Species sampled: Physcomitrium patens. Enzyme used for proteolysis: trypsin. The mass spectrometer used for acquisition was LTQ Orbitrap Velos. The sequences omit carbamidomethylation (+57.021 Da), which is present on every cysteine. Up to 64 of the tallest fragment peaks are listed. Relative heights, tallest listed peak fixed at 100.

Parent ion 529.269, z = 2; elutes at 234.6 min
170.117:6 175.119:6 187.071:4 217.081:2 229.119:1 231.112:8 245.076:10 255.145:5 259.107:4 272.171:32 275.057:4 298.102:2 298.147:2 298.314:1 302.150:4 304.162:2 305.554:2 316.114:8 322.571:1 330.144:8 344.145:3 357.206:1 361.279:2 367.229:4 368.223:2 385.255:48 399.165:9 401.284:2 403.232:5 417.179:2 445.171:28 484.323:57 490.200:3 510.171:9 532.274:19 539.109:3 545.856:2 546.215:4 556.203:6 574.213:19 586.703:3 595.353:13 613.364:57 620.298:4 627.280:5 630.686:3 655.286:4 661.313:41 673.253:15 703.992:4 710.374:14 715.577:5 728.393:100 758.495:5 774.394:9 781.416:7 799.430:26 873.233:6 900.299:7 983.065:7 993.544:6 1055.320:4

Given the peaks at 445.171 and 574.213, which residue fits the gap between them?
The difference is 129.042, which corresponds to glutamate (E), residue mass 129.043.

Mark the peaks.
mz,ion
175.119,y1 +R
272.171,y2 +P
385.255,y3 +L
484.323,y4 +V
613.364,y5 +E
728.393,y6 +D
799.430,y7 +A
259.107,b2 +(pyro)-QF
330.144,b3 +A
445.171,b4 +D
574.213,b5 +E
255.145,y2-NH3
595.353,y5-H2O
710.374,y6-H2O
781.416,y7-H2O
556.203,b5-H2O
231.112,a2
302.150,a3
417.179,a4
546.215,a5
187.071,int AD
217.081,int DE-CO
229.119,int EV
245.076,int DE
298.102,int ADE-H2O
316.114,int ADE
344.145,int DEV

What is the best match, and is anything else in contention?
(pyro)-QFADEVLPR
Assignment confidence: very high

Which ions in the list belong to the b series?
b2, b3, b4 and b5.

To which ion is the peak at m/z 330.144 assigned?
m/z 330.144 is identified as b3, representing the first 3 residues (QFA), charge 1+.

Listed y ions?
y1, y2, y3, y4, y5, y6 and y7.